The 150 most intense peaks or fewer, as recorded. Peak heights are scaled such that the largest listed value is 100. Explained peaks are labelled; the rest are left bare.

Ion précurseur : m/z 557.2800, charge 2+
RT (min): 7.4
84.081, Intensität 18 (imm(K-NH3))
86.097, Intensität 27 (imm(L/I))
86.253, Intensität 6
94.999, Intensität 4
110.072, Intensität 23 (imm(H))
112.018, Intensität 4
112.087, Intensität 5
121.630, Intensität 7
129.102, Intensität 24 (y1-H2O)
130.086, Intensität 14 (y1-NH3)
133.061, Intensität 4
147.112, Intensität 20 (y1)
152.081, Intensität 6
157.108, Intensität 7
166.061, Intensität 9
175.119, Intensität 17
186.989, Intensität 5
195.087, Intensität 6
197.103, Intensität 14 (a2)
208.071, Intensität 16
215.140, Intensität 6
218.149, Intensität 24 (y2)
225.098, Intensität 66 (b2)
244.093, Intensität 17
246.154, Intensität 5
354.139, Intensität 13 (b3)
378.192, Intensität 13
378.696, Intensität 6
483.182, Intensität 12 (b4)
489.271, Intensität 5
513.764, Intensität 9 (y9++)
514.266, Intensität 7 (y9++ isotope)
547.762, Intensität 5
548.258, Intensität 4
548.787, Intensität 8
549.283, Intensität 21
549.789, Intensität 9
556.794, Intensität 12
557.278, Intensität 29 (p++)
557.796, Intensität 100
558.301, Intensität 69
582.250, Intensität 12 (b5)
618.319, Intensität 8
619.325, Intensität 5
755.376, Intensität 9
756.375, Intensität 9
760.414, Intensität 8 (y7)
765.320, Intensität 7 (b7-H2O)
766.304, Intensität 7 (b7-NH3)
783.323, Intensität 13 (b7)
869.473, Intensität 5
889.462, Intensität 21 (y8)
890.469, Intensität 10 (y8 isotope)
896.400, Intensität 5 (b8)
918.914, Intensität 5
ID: SHEEVSNIAK
Match confidence: almost certain, 99%
Calculated monoisotopic mass: 1112.5462 Da | Mass error: -0.7 ppm | Backbone bonds with an ion: 8 of 9 | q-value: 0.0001 | Protein: Conidiation-specific protein 10 (ASPBRDRAFT_39626, A0A1L9USE4) | Position in protein: 14-23 | Order taken from the database: S6-N7

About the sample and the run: The material is from Aspergillus brasiliensis CBS 101740. Sample conditions: strain: CBS 101740; material: conidia; treatment: pulsed light; dose: 1.24 J/cm2. Digestion protease: trypsin. The experiment used Q Exactive HF as its mass spectrometer.